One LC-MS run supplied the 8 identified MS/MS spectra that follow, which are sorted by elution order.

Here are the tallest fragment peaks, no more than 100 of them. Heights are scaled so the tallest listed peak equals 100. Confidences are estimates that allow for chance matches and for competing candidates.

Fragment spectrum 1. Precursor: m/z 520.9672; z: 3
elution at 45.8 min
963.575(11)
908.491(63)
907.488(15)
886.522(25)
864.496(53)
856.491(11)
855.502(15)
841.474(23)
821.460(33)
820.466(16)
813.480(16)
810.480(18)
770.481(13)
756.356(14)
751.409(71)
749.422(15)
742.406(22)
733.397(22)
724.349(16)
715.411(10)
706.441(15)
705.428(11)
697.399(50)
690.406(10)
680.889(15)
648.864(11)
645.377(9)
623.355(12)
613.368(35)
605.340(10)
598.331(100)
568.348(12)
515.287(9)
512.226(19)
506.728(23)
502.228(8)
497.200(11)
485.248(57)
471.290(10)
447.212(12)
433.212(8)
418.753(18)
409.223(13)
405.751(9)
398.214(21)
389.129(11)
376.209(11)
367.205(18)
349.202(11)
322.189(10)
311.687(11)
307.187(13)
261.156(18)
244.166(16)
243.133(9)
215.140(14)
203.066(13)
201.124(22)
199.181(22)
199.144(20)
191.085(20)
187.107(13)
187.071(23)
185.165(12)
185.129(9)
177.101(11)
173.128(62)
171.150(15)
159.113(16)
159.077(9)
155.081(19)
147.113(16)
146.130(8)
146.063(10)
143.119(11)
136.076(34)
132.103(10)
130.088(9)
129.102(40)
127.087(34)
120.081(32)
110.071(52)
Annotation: y1+ at 147.113 | y2+ at 261.156 | y3+ at 398.214 | y4+ at 485.248 | y5+ at 598.331 | y6+ at 697.399 | y6++ at 349.202 | y7+ at 810.480 | y7++ at 405.751 | y11++ at 645.377 | y12++ at 680.889 | b2+ at 201.124 | b4+ at 409.223 | b6+ at 623.355 | b7+ at 751.409 | b7++ at 376.209 | b8+ at 864.496 | b9+ at 963.575 | y1-H2O+ at 129.102 | y1-NH3+ at 130.088 | b6-H2O+ at 605.340 | b7-H2O+ at 733.397 | b7-H2O++ at 367.205 | a2+ at 173.128 | a3+ at 244.166 | parent-NH3+++ at 515.287 | int LA at 185.129 | int IT at 215.140 | int LAH at 322.189 | imm. H at 110.071
Top hit: SLAHITQLVLSHNK
Conf.: 99%
Precursor mass error: +0.9 ppm | Explained intensity: 47% | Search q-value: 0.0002 | From protein: Ras suppressor protein 1 (Rsu1, Q01730) | Species: Mus musculus | Specificity: one end was not made by the enzyme

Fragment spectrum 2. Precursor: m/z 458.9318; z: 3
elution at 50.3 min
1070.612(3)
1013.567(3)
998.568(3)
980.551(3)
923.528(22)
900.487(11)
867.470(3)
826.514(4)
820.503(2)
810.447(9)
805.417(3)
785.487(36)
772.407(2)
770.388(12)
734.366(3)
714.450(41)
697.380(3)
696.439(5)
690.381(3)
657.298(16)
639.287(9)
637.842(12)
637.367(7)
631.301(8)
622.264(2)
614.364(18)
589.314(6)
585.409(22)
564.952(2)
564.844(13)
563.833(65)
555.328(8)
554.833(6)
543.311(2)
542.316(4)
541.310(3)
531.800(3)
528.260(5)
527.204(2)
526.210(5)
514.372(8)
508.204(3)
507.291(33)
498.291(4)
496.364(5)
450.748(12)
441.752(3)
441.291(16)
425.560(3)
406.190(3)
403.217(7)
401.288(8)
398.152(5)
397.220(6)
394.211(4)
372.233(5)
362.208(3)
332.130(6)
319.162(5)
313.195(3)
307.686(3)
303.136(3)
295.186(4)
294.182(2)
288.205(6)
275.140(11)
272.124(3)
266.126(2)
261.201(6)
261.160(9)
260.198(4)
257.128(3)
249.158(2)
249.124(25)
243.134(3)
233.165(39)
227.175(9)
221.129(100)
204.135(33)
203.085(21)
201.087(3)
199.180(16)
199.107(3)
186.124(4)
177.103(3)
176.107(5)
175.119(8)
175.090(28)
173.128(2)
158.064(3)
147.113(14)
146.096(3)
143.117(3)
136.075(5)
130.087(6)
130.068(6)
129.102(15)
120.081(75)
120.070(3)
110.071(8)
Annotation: y1+ at 147.113 | y2+ at 204.135 | y3+ at 319.162 | y4+ at 406.190 | y6+ at 631.301 | y7++ at 394.211 | y8+ at 900.487 | y8++ at 450.748 | y9+ at 1013.567 | y9++ at 507.291 | y10++ at 563.833 | y11++ at 637.367 | b2+ at 249.124 | b3+ at 362.208 | y1-H2O+ at 129.102 | y1-NH3+ at 130.087 | y2-H2O+ at 186.124 | y9-H2O++ at 498.291 | y10-H2O++ at 554.833 | a2+ at 221.129 | int LL-CO at 199.180 | int LL at 227.175 | int FL-CO at 233.165 | int FL at 261.160 | int LLLR at 496.364 | imm. F at 120.081
Top hit: TFLLLRPQSN(+0.98)GK
Conf.: 99%
Precursor mass error: +5.0 ppm | Explained intensity: 50% | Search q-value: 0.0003 | From protein: Mevalonate kinase (Mvk, Q9R008) | Species: Mus musculus

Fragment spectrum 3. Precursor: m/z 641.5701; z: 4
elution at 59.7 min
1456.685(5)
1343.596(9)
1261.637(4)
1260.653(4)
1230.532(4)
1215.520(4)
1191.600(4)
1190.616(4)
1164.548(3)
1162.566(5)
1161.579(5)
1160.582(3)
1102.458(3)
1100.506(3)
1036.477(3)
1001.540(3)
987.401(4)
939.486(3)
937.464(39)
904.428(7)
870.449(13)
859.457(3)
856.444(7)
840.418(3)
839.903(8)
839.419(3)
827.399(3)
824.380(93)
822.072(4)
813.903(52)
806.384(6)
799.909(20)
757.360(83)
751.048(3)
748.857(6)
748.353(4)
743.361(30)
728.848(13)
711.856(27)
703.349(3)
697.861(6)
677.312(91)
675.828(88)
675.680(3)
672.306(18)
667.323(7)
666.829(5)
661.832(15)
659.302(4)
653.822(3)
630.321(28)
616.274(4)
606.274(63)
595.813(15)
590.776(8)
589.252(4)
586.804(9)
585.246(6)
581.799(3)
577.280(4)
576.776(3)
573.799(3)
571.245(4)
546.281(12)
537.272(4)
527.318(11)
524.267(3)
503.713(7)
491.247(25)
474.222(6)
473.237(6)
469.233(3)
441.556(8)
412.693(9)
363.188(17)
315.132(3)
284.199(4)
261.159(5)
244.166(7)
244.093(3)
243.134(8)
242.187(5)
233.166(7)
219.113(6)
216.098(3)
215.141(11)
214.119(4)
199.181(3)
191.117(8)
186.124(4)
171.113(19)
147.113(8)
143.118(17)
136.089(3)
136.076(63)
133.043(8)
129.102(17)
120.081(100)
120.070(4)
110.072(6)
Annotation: y1+ at 147.113 | y3+ at 363.188 | y4+ at 491.247 | y5+ at 606.274 | y6+ at 677.312 | y7+ at 824.380 | y7++ at 412.693 | y8+ at 937.464 | y8++ at 469.233 | b2+ at 171.113 | b3+ at 284.199 | b5+ at 527.318 | b10++ at 546.281 | b11+ at 1190.616 | b11++ at 595.813 | b12++ at 675.828 | b13++ at 757.360 | b14++ at 813.903 | b15++ at 870.449 | b21+++ at 806.384 | y1-H2O+ at 129.102 | y4-H2O+ at 473.237 | y4-NH3+ at 474.222 | y5-NH3+ at 589.252 | y6-H2O+ at 659.302 | y15-H2O++ at 904.428 | b10-H2O++ at 537.272 | b11-H2O++ at 586.804 | b12-H2O++ at 666.829 | b13-H2O++ at 748.353 | a2+ at 143.118 | int FA-CO at 191.117 | int QS at 216.098 | int FA at 219.113 | int LF-CO at 233.166 | int LK at 242.187 | int N(+0.98)Q at 244.093 | int LF at 261.159 | int AN(+0.98)Q at 315.132 | imm. H at 110.072 | imm. F at 120.081 | imm. C(cam) at 133.043 | imm. Y at 136.076 | b13-H2O++ M+1 at 748.857
Top hit: AVLKDPNDHTVC(+57.02)YLLFAN(+0.98)QSEK
Conf.: 99%
Precursor mass error: +3.5 ppm | Explained intensity: 72% | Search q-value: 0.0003 | From protein: NADH-cytochrome b5 reductase 3 (Cyb5r3, Q9DCN2) | Species: Mus musculus

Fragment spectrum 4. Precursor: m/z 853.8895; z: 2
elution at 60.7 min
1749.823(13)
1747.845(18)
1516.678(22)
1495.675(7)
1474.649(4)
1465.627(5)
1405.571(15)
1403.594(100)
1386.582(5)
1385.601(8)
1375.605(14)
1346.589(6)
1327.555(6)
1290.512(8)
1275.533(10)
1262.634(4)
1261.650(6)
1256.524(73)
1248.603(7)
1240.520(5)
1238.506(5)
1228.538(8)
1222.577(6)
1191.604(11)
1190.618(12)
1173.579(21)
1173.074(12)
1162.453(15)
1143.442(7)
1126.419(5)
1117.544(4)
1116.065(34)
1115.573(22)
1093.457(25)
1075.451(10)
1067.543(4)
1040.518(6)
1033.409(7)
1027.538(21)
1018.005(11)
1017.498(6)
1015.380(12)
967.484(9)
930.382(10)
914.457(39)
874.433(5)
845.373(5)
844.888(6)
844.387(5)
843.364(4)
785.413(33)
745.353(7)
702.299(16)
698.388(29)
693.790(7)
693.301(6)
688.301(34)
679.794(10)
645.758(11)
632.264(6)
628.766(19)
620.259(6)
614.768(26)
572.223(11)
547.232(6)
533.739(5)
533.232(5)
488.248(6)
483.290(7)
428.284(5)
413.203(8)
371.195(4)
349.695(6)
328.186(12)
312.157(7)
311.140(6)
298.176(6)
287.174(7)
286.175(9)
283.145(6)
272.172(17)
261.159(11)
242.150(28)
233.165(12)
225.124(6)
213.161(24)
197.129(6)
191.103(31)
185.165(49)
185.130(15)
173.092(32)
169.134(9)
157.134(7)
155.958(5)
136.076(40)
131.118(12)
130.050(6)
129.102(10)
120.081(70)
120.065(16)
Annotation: y1+ at 120.065 | y2+ at 191.103 | y12+ at 1465.627 | b2+ at 242.150 | b3+ at 371.195 | b7+ at 843.364 | b9+ at 1093.457 | b9++ at 547.232 | b10+ at 1256.524 | b10++ at 628.766 | b11+ at 1403.594 | b11++ at 702.299 | b12+ at 1516.678 | y2-H2O+ at 173.092 | y3-H2O+ at 286.175 | b2-NH3+ at 225.124 | b6-H2O+ at 688.301 | b9-H2O+ at 1075.451 | b10-H2O+ at 1238.506 | b11-H2O++ at 693.301 | b11-NH3++ at 693.790 | a11+ at 1375.605 | parent-H2O++ at 844.888 | parent-NH3++ at 845.373 | int IA-CO at 157.134 | int IA at 185.130 | int FI-CO at 233.165 | int FI at 261.159 | int YF-CO at 283.145 | int YF at 311.140 | imm. F at 120.081 | imm. Y at 136.076
Top hit: LQEGYDHSYYFIAT
Conf.: 99%
Precursor mass error: +1.2 ppm | Explained intensity: 46% | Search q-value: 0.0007 | From protein: S-formylglutathione hydrolase (Esd, Q9R0P3) | Species: Mus musculus | Specificity: one end was not made by the enzyme

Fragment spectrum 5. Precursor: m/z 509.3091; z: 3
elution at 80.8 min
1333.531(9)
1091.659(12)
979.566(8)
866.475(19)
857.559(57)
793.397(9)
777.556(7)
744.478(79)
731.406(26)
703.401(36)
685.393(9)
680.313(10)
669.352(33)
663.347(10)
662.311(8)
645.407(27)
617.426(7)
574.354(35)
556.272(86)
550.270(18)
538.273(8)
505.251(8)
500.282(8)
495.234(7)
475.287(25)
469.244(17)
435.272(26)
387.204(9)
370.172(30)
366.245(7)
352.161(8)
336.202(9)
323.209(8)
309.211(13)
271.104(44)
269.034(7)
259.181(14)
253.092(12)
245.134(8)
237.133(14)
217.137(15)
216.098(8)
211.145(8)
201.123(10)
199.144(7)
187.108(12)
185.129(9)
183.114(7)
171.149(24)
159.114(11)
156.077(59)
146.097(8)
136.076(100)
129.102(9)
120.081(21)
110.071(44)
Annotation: y1+ at 156.077 | y2+ at 271.104 | y3+ at 370.172 | y4+ at 469.244 | y5+ at 556.272 | y6+ at 669.352 | y10+ at 1091.659 | b2+ at 199.144 | b4+ at 435.272 | b6+ at 645.407 | b6++ at 323.209 | b7+ at 744.478 | b8+ at 857.559 | y2-H2O+ at 253.092 | y3-H2O+ at 352.161 | a2+ at 171.149 | int SV-CO at 159.114 | int LS-H2O at 183.114 | int SV at 187.108 | int LS at 201.123 | int PL at 211.145 | int VH at 237.133 | int VVH at 336.202 | imm. H at 110.071
Top hit: VVVHPLVLLSVVDH
Conf.: 99%
Precursor mass error: +1.7 ppm | Explained intensity: 57% | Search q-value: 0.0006 | From protein: 26S proteasome non-ATPase regulatory subunit 7 (Psmd7, P26516) | Species: Mus musculus | Specificity: one end was not made by the enzyme

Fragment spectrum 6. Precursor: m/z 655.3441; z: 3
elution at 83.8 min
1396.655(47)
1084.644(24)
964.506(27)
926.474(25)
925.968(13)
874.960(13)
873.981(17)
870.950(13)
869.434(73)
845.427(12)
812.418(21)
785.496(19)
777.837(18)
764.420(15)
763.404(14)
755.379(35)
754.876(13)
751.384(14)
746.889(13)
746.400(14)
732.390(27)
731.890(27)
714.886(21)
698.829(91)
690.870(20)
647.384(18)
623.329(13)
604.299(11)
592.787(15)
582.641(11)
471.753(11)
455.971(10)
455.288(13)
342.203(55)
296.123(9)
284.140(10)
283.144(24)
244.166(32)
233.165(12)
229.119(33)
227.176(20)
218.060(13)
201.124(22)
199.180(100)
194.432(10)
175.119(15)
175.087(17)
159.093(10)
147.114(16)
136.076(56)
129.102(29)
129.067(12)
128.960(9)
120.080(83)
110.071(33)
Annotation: y1+ at 147.114 | y2+ at 244.166 | y8++ at 471.753 | y12+ at 1396.655 | y12++ at 698.829 | y13++ at 755.379 | y15++ at 869.434 | y16++ at 925.968 | b2+ at 227.176 | b3+ at 342.203 | b4+ at 455.288 | y1-H2O+ at 129.102 | a2+ at 199.180 | int IS at 201.124 | int ID at 229.119 | imm. Y at 136.076 | y16++ M+1 at 926.474
Top hit: IIDLIPDGYPQISC(+57.02)LPK and a sodium ion in place of a proton (+21.982 Da), position not fixed by the fragments
Conf.: 90%
From protein: Sodium/potassium-transporting ATPase subunit beta-3 (Atp1b3, P97370) | Species: Mus musculus

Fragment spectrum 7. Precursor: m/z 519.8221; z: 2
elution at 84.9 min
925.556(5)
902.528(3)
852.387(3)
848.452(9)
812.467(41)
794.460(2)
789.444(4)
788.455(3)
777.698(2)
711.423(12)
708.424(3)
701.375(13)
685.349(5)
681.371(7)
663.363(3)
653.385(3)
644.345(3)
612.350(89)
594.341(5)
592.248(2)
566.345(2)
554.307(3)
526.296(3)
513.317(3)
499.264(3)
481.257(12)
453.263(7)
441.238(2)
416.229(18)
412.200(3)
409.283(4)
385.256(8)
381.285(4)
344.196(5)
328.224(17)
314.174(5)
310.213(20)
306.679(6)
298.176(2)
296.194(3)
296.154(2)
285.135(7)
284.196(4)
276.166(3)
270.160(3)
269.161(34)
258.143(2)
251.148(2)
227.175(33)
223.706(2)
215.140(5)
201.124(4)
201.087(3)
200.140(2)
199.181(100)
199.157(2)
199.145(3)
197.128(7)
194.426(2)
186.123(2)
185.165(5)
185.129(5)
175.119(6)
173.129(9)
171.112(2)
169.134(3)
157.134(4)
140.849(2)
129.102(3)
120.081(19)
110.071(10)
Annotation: y2+ at 269.161 | y3+ at 416.229 | y5+ at 612.350 | y5++ at 306.679 | y6+ at 711.423 | y7+ at 812.467 | y8+ at 925.556 | b2+ at 227.175 | b3+ at 328.224 | y7-H2O+ at 794.460 | b3-H2O+ at 310.213 | b4-H2O+ at 409.283 | a2+ at 199.181 | int VP-CO at 169.134 | int TV-CO at 173.129 | int VP at 197.128 | int TV at 201.124 | int IT at 215.140 | int FH at 285.135 | int TVP at 298.176 | int PVF at 344.196 | int PVFH at 481.257 | imm. H at 110.071 | imm. F at 120.081
Top hit: IITVPVFHL
Conf.: 99%
Precursor mass error: +2.2 ppm | Explained intensity: 73% | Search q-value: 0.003 | From protein: Dual E2 ubiquitin-conjugating enzyme/E3 ubiquitin-protein ligase BIRC6 (Birc6, O88738) | Species: Mus musculus | Specificity: one end was not made by the enzyme

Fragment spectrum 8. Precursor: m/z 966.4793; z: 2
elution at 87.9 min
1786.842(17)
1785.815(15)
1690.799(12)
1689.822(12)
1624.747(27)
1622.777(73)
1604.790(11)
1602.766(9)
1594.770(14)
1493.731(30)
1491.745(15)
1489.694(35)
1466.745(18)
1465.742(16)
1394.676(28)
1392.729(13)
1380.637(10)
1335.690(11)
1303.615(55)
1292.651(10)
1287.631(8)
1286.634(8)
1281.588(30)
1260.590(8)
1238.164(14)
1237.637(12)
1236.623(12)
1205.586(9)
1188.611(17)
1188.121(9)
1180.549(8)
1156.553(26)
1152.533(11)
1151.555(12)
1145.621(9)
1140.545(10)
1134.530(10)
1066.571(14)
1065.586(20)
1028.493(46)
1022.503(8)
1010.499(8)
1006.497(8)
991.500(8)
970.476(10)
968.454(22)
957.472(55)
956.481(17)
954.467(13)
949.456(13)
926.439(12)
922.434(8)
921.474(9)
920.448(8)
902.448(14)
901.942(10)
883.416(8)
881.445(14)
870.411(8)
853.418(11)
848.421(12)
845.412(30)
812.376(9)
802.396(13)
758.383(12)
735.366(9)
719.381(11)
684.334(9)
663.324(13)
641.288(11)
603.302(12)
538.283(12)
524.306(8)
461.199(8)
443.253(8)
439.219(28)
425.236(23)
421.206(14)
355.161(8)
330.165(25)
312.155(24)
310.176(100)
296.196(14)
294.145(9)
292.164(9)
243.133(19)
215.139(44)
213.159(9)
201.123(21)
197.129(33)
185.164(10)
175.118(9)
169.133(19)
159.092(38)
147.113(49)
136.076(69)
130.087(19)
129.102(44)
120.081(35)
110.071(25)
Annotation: y1+ at 147.113 | y2+ at 310.176 | y3+ at 439.219 | y4+ at 538.283 | y6+ at 802.396 | y8+ at 1028.493 | y9+ at 1156.553 | y10+ at 1303.615 | y11+ at 1489.694 | y12+ at 1602.766 | y13+ at 1689.822 | y13++ at 845.412 | y14++ at 901.942 | b2+ at 243.133 | b3+ at 330.165 | b4+ at 443.253 | b10+ at 1281.588 | b11+ at 1394.676 | b12+ at 1493.731 | b13+ at 1622.777 | b14+ at 1785.815 | y1-H2O+ at 129.102 | y1-NH3+ at 130.087 | y2-H2O+ at 292.164 | y3-H2O+ at 421.206 | y8-H2O+ at 1010.499 | b3-H2O+ at 312.155 | b4-H2O+ at 425.236 | b6-H2O+ at 758.383 | a2+ at 215.139 | a12+ at 1465.742 | a13+ at 1594.770 | parent-H2O++ at 957.472 | int LV-CO at 185.164 | int IS at 201.123 | int LV at 213.159 | int QPE at 355.161 | imm. F at 120.081 | imm. Y at 136.076 | imm. W at 159.092 | y14++ M+1 at 902.448 | a12+ M+1 at 1466.745
Top hit: EISLWFQPEELVEYK with a sodium ion in place of a proton (+21.982 Da) (unlocalised)
Conf.: 90%
From protein: Nucleoside diphosphate kinase A (Nme1, P15532) | Species: Mus musculus

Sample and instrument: Derived from Mus musculus. Nuclear/cytoplasmic protein kit extraction, sonication, acetone precipitation, trypsin digestion, DTT/IAA; nanoLC (EASY-nLC 1200, 25 cm C18, 90 min gradient) on Orbitrap Exploris 480 with FAIMS (-45/-65 V), DDA top-25 HCD. Conditions of this sample: material: primary myoblasts; genotype: floxed control (Tnf flox); time: 2 days differentiation; extract: cytoplasmic protein fraction. Cleavage enzyme: trypsin. Instrument = Orbitrap Exploris 480; fragmentation = HCD.